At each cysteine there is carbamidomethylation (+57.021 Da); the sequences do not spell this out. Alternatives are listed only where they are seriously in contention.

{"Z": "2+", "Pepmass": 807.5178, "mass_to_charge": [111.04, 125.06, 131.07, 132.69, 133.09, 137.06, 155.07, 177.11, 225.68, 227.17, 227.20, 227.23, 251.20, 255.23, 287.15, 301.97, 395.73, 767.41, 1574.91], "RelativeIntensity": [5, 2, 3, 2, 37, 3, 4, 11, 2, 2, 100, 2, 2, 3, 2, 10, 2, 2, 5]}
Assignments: none
Best candidate: none found
Precursor neutral mass: 1613.021 Da

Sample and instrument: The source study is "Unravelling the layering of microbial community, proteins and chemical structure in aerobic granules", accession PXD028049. Sample details: organism: microbial community (aerobic granular sludge); extract: cation exchange resin layer extraction, protein. Digested with trypsin. For these measurements the instrument was Q Exactive HF.